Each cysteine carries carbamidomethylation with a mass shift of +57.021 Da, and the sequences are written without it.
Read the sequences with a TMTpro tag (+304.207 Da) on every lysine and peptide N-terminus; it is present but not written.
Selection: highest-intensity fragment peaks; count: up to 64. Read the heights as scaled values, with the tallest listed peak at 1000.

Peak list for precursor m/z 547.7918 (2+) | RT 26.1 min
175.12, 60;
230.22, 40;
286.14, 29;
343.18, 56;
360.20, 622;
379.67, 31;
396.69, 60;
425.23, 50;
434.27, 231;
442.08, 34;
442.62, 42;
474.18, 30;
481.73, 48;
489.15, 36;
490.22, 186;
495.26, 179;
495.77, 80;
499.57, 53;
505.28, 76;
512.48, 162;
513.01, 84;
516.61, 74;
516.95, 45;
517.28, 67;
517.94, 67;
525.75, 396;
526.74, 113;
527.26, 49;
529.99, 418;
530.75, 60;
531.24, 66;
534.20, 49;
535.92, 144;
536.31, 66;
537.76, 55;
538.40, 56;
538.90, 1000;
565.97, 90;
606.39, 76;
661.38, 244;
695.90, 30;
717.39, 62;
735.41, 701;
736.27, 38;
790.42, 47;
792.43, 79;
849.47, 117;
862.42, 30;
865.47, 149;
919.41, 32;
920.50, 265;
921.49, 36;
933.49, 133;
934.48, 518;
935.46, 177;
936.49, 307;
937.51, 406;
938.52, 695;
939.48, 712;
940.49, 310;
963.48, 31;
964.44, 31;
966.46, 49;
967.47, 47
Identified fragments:
m/z 175.12: y1 +R
m/z 360.20: y4 +GGA
m/z 661.38: y7 +ATE
m/z 434.27: b1 +E
m/z 505.28: b2 +A
m/z 606.39: b3 +T
m/z 735.41: b4 +E
m/z 792.43: b5 +G
m/z 849.47: b6 +G
m/z 920.50: b7 +A
m/z 286.14: y3-NH3
m/z 343.18: y4-NH3
m/z 717.39: b4-H2O
m/z 538.90: parent-H2O++
m/z 736.27: b4 M+1
m/z 921.49: b7 M+1
Sequences that fit: {"EATEGGAR": 0.99}
PTMs: only the fixed ones | Formula: C38[13C]7H76N12[15N]2O17 | Calculated mass: 1093.5688 Da | Cleavages seen: 7 of 7 | Observed mass: 1093.569 Da | Stretches of unproven order: none

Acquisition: The sample was prepared from Streptomyces formicae. The sample: material: whole-cell biomass; medium: SFM agar; time: 5 days growth. Digestion was done with trypsin. The peptide ions were fragmented by CID; the mass spectrometer was Orbitrap Eclipse. Fragments were measured at unit resolution, so match them within 0.5 m/z.